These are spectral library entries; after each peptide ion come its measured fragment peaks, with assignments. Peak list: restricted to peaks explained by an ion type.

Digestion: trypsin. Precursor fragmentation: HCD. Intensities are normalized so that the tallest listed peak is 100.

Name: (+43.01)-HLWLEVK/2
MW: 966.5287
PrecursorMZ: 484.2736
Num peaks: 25
102.055 13 imm(E)
110.071 100 imm(H)
129.102 53 y1-H2O
130.086 49 y1-NH3
147.113 69 y1
153.077 42 a1
159.092 8 imm(W)
181.072 41 b1
228.171 6 y2-H2O
246.182 50 y2
294.156 21 b2
342.203 3 int LEV
357.213 16 y3-H2O
375.224 11 y3
413.255 5 int LWL
429.213 14 int WLE
475.760 8 prec-NH3^2+
480.236 7 b3
488.308 23 y4
528.282 4 int WLEV
542.297 6 int LWLE
593.323 6 b4
674.388 31 y5
722.364 3 b5
787.473 21 y6
P(correct): 90%

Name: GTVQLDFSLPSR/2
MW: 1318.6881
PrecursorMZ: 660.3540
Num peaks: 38
101.071 14 imm(Q)
112.087 2 imm(R-NH3)
120.081 21 imm(F)
131.082 6 a2
141.066 5 b2-H2O
158.093 4 y1-NH3
159.077 9 b2
173.129 6 int TV-CO
175.119 31 y1
201.123 7 int TV
214.155 10 int QL-CO
228.135 37 int VQ
229.118 2 int LD
235.107 4 int FS
240.134 42 b3-H2O
242.150 7 int QL
258.145 5 b3
329.182 4 int TVQ
332.125 3 int DFS-H2O
341.194 3 y3-H2O
342.178 22 y3-NH3
350.134 2 int DFS
357.177 5 int QLD
359.204 50 y3
368.193 6 b4-H2O
386.203 5 b4
472.288 20 y4
481.276 4 b5-H2O
522.777 18 y9-H2O^2+
559.321 30 y5
688.382 3 y6-H2O
706.389 71 y6
821.415 98 y7
934.500 100 y8
1044.544 7 y9-H2O
1045.531 23 y9-NH3
1062.559 44 y9
1161.630 7 y10
P(correct): 99%

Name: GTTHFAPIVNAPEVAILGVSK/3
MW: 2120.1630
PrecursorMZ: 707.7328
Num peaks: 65
102.055 8 imm(E)
110.071 44 imm(H)
120.081 28 imm(F)
129.102 32 y1-H2O
130.086 8 y1-NH3
141.066 5 b2-H2O
147.113 13 y1
157.134 9 int AI-CO
158.093 16 int NA-CO
169.097 7 int AP
183.149 16 int PI-CO
185.128 7 int AI
186.087 7 int NA
199.108 32 int PE-CO
199.180 12 int IL-CO
201.123 7 int EV-CO
211.144 12 int PI
214.119 30 int VN
216.134 7 y2-H2O
219.113 7 int FA
227.103 57 int PE
227.175 8 int IL
229.118 6 int EV
234.145 26 y2
284.197 6 int VAI
298.140 5 int APE
300.155 5 int EVA
326.171 31 int PEV
333.213 6 y3
355.235 5 int AILG
356.674 47 b7^2+
390.236 35 y4
397.181 13 b4
397.208 30 int APEV
413.216 7 b8^2+
424.257 7 int PIVN
462.750 12 b9^2+
495.292 7 int PIVNA
497.800 5 y10-H2O^2+
503.319 37 y5
506.806 62 y10^2+
510.293 18 int PEVAI
516.256 13 a5
519.772 12 b10^2+
544.252 31 b5
555.290 14 b11^2+
587.297 10 a6
597.278 11 b6-H2O
615.288 86 b6
616.403 25 y6
623.377 11 int PEVAIL
687.440 50 y7
712.343 16 b7
780.466 13 y16-H2O^2+
786.508 56 y8
797.432 10 a8
807.417 5 b8-H2O
825.425 100 b8
915.552 31 y9
924.493 49 b9
1012.604 95 y10
1038.537 19 b10
1083.643 9 y11
1109.576 28 b11
1197.681 13 y12
P(correct): 99%

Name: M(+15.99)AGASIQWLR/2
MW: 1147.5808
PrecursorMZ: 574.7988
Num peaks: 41
101.071 4 imm(Q)
155.082 11 b2-CH4SO
158.093 4 y1-NH3
159.092 1 imm(W)
173.129 3 int SI-CO
175.119 23 y1
191.085 65 a2
201.123 3 int SI
212.104 7 b3-CH4SO
216.099 2 int GAS
219.080 44 b2
242.150 2 int IQ
271.178 2 y2-NH3
276.102 16 b3
283.141 5 b4-CH4SO
287.151 2 int QW-CO
288.203 10 y2
315.147 2 int QW
329.183 4 int SIQ
347.138 4 b4
370.174 2 b5-CH4SO
416.162 2 b5-H2O
428.228 2 int IQW
434.171 2 b5
457.255 4 y3-NH3
474.283 16 y3
542.799 5 prec-CH4SO^2+
565.793 2 prec-H2O^2+
566.282 2 prec-NH3^2+
584.331 3 y4-H2O
585.314 6 y4-NH3
602.342 31 y4
715.427 20 y5
784.448 2 y6-H2O
802.458 50 y6
873.495 28 y7
912.513 3 y8-H2O
913.491 3 y8-NH3
930.517 100 y8
983.550 1 y9-H2O
1001.554 33 y9
P(correct): 99%